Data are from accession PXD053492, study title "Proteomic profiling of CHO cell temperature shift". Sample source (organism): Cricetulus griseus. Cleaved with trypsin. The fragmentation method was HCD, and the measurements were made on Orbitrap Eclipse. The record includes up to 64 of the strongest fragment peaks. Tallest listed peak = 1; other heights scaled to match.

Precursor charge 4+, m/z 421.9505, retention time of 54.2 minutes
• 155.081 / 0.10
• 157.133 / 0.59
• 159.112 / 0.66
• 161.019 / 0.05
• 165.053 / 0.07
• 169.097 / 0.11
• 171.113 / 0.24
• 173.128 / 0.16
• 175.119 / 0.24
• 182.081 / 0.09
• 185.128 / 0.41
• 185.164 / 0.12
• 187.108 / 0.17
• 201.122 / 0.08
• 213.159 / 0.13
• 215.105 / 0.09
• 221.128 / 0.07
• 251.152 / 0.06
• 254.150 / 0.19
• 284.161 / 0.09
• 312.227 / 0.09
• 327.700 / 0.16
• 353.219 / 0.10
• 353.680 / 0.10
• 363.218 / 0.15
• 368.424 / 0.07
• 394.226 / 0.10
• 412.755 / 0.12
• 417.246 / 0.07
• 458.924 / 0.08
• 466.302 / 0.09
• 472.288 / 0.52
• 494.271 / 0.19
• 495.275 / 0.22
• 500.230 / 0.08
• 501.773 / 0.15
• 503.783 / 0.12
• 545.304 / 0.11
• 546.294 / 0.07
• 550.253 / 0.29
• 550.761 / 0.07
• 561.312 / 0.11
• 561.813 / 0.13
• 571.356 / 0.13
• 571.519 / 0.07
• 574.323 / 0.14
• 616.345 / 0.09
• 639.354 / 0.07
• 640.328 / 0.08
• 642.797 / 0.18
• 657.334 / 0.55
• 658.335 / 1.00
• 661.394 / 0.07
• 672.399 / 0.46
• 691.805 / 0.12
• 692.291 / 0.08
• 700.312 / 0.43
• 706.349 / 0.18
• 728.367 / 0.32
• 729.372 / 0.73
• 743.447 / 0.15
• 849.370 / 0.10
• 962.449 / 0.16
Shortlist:
1. VSVDGQHLC[Carbamidomethyl]DYVHR (confidence 99%)
Mods: carbamidomethylation on C9
Monoisotopic mass: 1683.7787 Da
Precursor error: -3.5 ppm
Matched intensity: 20%
Measured neutral mass: 1683.773 Da
Peaks accounted for:
159.112	a2
169.097	b2-H2O
175.119	y1
187.108	b2
500.230	y12+++
550.253	y8++
642.797	y10++
700.312	y11++
849.370	y6
962.449	y7